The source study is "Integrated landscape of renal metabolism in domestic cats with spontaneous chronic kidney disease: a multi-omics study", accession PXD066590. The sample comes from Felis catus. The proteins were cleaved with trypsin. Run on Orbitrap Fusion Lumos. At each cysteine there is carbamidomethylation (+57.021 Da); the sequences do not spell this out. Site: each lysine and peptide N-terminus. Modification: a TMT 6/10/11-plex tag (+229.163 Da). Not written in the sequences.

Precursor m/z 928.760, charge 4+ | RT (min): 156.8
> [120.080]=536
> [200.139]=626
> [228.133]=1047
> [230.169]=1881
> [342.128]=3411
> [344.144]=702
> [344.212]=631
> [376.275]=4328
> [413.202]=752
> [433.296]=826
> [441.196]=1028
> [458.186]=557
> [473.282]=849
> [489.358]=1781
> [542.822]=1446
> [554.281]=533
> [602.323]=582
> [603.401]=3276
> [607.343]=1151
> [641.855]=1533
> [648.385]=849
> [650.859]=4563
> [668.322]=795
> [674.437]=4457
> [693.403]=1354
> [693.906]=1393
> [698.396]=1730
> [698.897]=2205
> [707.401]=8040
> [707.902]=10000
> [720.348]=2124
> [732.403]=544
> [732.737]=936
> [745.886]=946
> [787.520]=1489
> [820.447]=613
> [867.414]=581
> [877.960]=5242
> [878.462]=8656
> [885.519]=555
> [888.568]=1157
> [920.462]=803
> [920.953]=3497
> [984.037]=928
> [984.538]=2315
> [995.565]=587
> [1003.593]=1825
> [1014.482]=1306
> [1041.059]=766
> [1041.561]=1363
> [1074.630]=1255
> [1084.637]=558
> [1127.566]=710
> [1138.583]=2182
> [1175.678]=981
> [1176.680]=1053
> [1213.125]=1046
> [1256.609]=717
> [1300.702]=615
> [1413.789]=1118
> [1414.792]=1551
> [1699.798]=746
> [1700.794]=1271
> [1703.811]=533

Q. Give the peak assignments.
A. 707.902 = b9^2 iso1, 878.462 = b12^2 iso1, 707.401 = b9^2, 877.960 = b12^2, 650.859 = b8^2, 674.437 = y4, 376.275 = y1, 342.128 = int PED, 603.401 = y3, 698.897 = b9-H2O^2 iso1, 230.169 = cleaved tag, 1003.593 = y7, 489.358 = y2, 698.396 = b9-H2O^2, 1414.792 = b9 iso1, 641.855 = b8-H2O^2, 787.520 = y5, 542.822 = b6^2, 1041.561 = b15^2 iso1, 1074.630 = y8, 888.568 = y6, 607.343 = b7^2, 1413.789 = b9, 1176.680 = y9 iso1, 228.133 = int LN, 441.196 = int PEDV, 1175.678 = y9, 984.037 = b14^2, 668.322 = int PEDVLN, 1041.059 = b15^2, 344.144 = int EDV, 200.139 = int LN-CO, 1300.702 = b8, 820.447 = b11^2, 1084.637 = b6, 458.186 = int NLDD, 554.281 = int PEDVL

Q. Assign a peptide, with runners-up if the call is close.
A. KEPVGDESIPEDVLNLDDLTADTLANLK
Confidence in the match: high
Runners-up: n/a